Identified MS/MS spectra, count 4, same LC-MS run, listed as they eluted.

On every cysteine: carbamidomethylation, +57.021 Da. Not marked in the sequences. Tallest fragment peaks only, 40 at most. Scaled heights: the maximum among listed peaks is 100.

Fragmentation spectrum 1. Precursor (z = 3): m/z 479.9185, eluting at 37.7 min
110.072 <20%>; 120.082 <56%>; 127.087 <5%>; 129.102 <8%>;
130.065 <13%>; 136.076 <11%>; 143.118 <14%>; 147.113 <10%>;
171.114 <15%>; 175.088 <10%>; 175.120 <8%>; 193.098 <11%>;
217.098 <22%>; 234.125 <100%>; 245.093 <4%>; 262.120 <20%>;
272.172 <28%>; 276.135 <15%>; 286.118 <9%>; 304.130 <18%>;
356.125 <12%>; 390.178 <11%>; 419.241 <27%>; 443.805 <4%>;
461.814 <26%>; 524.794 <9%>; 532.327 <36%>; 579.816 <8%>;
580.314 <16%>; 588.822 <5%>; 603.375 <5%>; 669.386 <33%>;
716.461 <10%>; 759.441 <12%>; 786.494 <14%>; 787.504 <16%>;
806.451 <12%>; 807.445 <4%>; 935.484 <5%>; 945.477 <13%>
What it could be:
- NFQIEHHLFPR - 99%
Monoisotopic mass: 1436.7313 Da | Mass error: +1.6 ppm | Observed mass: 1436.734 Da | Order not shown by the fragments: N1-F2
Matched peaks: imm(H) (110.072), imm(F) (120.082), y1 (175.120), a2 (234.125), b2-NH3 (245.093), b2 (262.120), y2 (272.172), int(FQ) (276.135), b3 (390.178), y3 (419.241), y8++ (524.794), y4 (532.327), y9-H2O++ (579.816), y9-NH3++ (580.314), y9++ (588.822), y5 (669.386), y6 (806.451), y7 (935.484)

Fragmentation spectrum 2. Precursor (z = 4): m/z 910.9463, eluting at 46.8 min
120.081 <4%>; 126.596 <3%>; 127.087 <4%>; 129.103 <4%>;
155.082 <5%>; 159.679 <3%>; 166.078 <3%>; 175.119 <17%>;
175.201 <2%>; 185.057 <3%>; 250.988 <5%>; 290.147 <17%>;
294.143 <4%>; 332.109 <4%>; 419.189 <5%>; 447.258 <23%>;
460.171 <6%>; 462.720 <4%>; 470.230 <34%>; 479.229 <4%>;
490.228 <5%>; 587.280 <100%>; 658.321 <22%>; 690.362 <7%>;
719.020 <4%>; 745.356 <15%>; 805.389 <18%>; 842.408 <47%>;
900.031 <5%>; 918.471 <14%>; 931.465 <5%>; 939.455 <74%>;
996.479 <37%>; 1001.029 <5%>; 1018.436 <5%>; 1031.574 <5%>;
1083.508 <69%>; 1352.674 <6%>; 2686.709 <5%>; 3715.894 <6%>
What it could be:
- PLKNQDEINKNVMSAFGLTDDQVSGPPSAPAEDR - 90%
Monoisotopic mass: 3639.7475 Da | Mass error: +2.4 ppm | Observed mass: 3639.756 Da | Order not shown by the fragments: P1-V23
Matched peaks: imm(F) (120.081), int(GP-CO) (127.087), int(GP) (155.082), y1 (175.119), y2 (290.147), y5++ (294.143), int(TDD) (332.109), y3 (419.189), int(TDDQ) (460.171), y9++ (470.230), y4 (490.228), y5 (587.280), y6 (658.321), y7 (745.356), y8 (842.408), y9 (939.455), y10 (996.479), y11 (1083.508)

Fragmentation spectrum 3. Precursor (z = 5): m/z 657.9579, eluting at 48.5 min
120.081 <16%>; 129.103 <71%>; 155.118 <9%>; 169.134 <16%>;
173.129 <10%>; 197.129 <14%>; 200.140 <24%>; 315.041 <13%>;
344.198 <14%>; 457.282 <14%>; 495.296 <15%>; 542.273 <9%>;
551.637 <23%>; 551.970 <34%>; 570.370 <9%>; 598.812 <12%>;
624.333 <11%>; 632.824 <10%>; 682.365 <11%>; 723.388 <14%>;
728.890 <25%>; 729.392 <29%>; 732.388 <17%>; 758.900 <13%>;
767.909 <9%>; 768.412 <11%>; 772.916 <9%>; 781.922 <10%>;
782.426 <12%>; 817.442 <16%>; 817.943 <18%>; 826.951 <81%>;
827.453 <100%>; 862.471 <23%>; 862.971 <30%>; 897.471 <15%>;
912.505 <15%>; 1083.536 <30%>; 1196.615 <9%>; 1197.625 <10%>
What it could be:
- AKPNIFHKDPDVTVAPVFLLGESSVEYGKK - 90%
Monoisotopic mass: 3284.7445 Da | Mass error: +2.6 ppm | Observed mass: 3284.753 Da | Order not shown by the fragments: A1-K2, P3-T13, P16-V17, F18-L19, G21-E22, S23-V25, Y27-K30
Matched peaks: imm(F) (120.081), y1-H2O (129.103), int(PV-CO) (169.134), int(PV) (197.129), b2 (200.140), int(PVF) (344.198), int(PVFL) (457.282), y4 (495.296), y10++ (542.273), y15+++ (551.637), y15+++ isotope (551.970), int(PVFLL) (570.370), y11++ (598.812), y5 (624.333), b13-H2O++ (723.388), y13++ (728.890), y13++ isotope (729.392), b13++ (732.388), b14-H2O++ (772.916), b14++ (781.922), b14++ isotope (782.426), b15++ (817.442), y15-H2O++ (817.943), y15++ (826.951), y15++ isotope (827.453), y16++ (862.471), y16++ isotope (862.971), y8 (897.471), y10 (1083.536), y11 (1196.615), y11 isotope (1197.625)

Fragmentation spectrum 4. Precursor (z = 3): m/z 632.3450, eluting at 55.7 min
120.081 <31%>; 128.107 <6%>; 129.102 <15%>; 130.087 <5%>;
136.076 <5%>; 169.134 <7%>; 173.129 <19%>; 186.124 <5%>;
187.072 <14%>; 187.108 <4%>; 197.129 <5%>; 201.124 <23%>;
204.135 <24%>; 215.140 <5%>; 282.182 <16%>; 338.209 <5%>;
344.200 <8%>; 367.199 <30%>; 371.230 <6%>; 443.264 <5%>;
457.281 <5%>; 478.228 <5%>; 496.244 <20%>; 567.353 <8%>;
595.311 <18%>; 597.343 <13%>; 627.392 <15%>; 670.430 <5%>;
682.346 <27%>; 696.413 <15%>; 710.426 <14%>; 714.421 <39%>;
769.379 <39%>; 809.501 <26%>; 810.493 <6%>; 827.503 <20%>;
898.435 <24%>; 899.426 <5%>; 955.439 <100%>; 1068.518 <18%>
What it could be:
- VTVAPVFLLGESSVEYGK - 99%
Monoisotopic mass: 1894.0088 Da | Mass error: +2.3 ppm | Observed mass: 1894.013 Da | Order not shown by the fragments: V1-T2, V3-A4, P5-V6, G10-E11, G17-K18
Matched peaks: imm(F) (120.081), y1-H2O (129.102), y1-NH3 (130.087), imm(Y) (136.076), int(PV-CO) (169.134), a2 (173.129), y2-H2O (186.124), int(GE) (187.072), y2-NH3 (187.108), int(PV) (197.129), b2 (201.124), y2 (204.135), b3-H2O (282.182), int(PVF) (344.200), y3 (367.199), b4 (371.230), int(PVFL) (457.281), y9++ (478.228), y4 (496.244), b6 (567.353), y5 (595.311), int(PVFLLG) (627.392), y6 (682.346), b7-H2O (696.413), b7 (714.421), y7 (769.379), b8-H2O (809.501), b8 (827.503), y9 (955.439), y10 (1068.518)

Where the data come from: Sample: Homo sapiens. For these spectra the fragmentation method was HCD.